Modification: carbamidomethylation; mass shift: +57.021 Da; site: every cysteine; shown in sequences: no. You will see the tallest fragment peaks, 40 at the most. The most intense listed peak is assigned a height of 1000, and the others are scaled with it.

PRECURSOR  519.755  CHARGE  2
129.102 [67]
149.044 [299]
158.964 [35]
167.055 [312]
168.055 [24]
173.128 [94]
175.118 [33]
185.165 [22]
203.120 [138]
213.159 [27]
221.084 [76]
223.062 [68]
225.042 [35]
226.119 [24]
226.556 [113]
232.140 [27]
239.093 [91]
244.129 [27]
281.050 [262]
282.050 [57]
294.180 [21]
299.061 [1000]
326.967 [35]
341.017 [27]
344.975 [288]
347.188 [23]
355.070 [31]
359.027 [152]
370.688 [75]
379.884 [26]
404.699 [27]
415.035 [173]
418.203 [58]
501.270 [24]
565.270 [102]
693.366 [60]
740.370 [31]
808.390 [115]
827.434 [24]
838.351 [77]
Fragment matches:
175.118,y1
203.120,a2
232.140,y2
347.188,y6 2+
404.699,y7 2+
418.203,y4
565.270,y5
693.366,y6
808.390,y7
Sequence: MVDKFGEGR
Assignment confidence: probable, 90%
Modified residues: none | Molecular formula: C44H71N13O14S | Monoisotopic mass: 1037.4964 Da | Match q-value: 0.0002 | Measured neutral mass: 1037.495 Da

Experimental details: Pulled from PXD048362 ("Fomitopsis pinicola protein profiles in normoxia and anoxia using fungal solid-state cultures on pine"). The sample was obtained from Fomitopsis pinicola. Digested with trypsin. Note that the instrument was Orbitrap Exploris 480.